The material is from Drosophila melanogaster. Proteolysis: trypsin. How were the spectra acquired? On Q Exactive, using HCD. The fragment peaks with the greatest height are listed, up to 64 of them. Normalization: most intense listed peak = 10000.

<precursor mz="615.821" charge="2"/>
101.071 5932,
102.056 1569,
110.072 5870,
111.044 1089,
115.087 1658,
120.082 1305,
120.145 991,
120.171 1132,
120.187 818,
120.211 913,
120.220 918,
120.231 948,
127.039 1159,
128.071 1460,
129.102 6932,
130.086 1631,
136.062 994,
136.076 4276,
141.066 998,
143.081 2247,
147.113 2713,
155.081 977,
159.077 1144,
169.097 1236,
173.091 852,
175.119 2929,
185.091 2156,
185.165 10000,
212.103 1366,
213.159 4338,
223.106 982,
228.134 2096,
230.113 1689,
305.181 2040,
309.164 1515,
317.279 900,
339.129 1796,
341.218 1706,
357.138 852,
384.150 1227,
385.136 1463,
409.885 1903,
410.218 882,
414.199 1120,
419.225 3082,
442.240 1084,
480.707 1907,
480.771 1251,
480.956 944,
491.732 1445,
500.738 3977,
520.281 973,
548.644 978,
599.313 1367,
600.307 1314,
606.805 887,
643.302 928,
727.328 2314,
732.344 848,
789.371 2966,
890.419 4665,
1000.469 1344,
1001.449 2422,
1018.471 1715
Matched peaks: 101.071 is immonium Q | 129.102 is y1-H2O | 130.086 is y1-NH3 | 147.113 is y1 | 185.165 is a2 | 213.159 is b2 | 305.181 is y3 | 309.164 is y6^2+ | 341.218 is b3 | 414.199 is int(PTNT) | 419.225 is y4 | 500.738 is y10-H2O^2+ | 520.281 is y5 | 599.313 is y6-H2O | 600.307 is y6-NH3 | 606.805 is prec-H2O^2+ | 732.344 is y7 | 789.371 is y8 | 890.419 is y9 | 1000.469 is y10-H2O | 1001.449 is y10-NH3 | 1018.471 is y10
Hits: {"IVQTGDPTNTGK": "very strong"}
Mods: none
Chemical formula: C51H87N15O20
Calculated mass: 1229.6252 Da
Intensity explained: 50%
Termini: one end was not made by the enzyme
Stretches of unproven order: I1-V2, T10-G11